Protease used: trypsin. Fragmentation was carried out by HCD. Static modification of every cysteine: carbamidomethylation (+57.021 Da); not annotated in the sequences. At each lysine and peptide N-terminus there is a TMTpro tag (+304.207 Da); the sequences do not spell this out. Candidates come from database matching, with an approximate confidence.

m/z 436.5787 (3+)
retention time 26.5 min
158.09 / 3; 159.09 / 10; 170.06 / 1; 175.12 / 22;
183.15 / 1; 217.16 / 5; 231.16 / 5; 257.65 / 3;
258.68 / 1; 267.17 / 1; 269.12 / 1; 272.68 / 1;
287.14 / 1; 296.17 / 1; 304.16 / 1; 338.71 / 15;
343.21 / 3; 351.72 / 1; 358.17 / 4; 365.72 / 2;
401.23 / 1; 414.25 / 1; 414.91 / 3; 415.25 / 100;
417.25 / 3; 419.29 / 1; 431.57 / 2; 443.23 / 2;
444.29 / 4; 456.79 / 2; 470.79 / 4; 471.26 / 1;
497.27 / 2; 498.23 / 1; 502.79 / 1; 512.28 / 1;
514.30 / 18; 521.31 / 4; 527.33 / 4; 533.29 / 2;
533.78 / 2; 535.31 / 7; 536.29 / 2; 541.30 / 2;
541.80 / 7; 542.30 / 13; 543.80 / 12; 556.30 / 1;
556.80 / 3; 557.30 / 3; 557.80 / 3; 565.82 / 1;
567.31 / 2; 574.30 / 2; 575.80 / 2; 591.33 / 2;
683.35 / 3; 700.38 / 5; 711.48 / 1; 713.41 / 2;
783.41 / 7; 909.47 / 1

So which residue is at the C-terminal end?
Arginine, written R.

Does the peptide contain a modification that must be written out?
Yes. Mods: oxidation on M2.

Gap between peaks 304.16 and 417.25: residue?
Here the gap is 113.09, a match for leucine or isoleucine (L/I) with its residue mass of 113.08.

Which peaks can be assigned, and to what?
y1 175.12
y2 304.16
y3 417.25
y4 514.30
y4^2+ 257.65
y5 700.38
b1^2+ 231.16
b5^2+ 502.79
b6^2+ 567.31
y1-17 158.09
y2-17 287.14
y4-17 497.27
y5-17 683.35
y6-64 783.41
b2-17 591.33
b2-17^2+ 296.17
parent-64^3+ 415.25
W immonium 159.09

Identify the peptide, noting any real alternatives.
RM[+15.9949]WPLER - 0.99

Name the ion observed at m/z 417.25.
m/z 417.25 is labelled y3, which refers to the last 3 residues (LER), charge 1+.

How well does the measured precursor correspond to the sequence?
Against the calculated m/z of 436.5786, the error is +0.2 ppm.

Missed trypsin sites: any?
1 found, after R1.